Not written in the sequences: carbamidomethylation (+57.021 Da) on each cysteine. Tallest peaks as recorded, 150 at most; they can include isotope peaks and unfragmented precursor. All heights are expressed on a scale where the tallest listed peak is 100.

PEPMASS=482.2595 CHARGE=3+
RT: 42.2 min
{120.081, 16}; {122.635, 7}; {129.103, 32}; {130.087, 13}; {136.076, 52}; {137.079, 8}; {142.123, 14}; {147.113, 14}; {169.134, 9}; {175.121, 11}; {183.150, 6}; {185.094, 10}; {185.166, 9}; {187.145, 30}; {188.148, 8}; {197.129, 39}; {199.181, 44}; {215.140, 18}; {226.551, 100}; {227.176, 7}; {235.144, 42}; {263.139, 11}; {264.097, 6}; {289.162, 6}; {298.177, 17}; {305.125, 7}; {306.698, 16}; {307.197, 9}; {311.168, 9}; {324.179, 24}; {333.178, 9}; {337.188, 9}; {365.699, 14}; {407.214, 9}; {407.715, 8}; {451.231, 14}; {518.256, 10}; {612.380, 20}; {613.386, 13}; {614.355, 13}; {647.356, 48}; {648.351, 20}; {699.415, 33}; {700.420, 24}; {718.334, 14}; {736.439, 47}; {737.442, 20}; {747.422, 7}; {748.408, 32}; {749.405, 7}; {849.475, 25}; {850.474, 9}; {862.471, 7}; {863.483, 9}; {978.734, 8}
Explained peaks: y1 +K 147.113; y3 +GE 333.178; y5 +AN 518.256; y7 +AE 718.334; b6 614.355; y1-H2O 129.103; y1-NH3 130.087; y8-H2O 2+ 407.214; y8-H2O 2+ M+1 407.715
Peptide candidates:
  GSVKELLAEANGEK: probable, 90%
Modifications: none
Calculated monoisotopic mass: 1443.7569 Da
Mass error: -0.2 ppm
Intensity explained: 12%
Bonds covered: 5 of 13
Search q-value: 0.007
Measured neutral mass: 1443.757 Da
Residues the ladder does not order: G1-L6, A8-E9, A10-N11, G12-E13

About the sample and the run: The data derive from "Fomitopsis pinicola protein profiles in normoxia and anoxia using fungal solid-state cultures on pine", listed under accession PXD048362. The sample was prepared from Fomitopsis pinicola. Peptides were generated by digestion with trypsin. Instrument = Orbitrap Exploris 480.